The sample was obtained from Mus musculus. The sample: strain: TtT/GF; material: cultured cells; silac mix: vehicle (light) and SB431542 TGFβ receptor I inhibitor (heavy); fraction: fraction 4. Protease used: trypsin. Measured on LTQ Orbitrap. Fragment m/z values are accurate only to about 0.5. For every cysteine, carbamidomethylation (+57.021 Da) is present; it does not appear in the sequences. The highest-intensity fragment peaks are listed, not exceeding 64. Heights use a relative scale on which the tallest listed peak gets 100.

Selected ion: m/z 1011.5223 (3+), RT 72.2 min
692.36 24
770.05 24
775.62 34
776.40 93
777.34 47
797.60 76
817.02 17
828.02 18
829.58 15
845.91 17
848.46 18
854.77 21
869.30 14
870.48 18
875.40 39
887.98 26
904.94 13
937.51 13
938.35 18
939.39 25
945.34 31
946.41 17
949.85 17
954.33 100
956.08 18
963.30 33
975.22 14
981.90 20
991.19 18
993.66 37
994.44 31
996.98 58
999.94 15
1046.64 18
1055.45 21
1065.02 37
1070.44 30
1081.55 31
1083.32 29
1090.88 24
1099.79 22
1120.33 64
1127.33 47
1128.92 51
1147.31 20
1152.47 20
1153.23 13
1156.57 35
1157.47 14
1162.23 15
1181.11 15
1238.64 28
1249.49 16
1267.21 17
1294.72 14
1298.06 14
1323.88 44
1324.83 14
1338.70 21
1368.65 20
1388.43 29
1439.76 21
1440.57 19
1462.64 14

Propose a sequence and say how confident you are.
AWEGNYLASK[+6.0201]PDTPQTSGTFVPVANELK[+6.0201]
Est. probability: 99%
Lower-ranked matches: n/a

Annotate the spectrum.
| m/z | ion |
|---|---|
| 776.40 | y7 |
| 875.40 | y8 |
| 1368.65 | y13 |
| 797.60 | y15 2+ |
| 848.46 | y16 2+ |
| 954.33 | y18 2+ |
| 1065.02 | y20 2+ |
| 1156.57 | y22 2+ |
| 1238.64 | y23 2+ |
| 1323.88 | y25 2+ |
| 1388.43 | y26 2+ |
| 1338.70 | b12 |
| 1439.76 | b13 |
| 1128.92 | b21 2+ |
| 777.34 | y7 13C |
| 1440.57 | b13 13C |

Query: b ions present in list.
b12, b13 and b21.

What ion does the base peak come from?
m/z 954.33 is assigned as y18 2+, that is, the last 18 residues (PDTPQTSGTFVPVANELK), charge 2+.

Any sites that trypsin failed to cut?
Missed cleavages: none.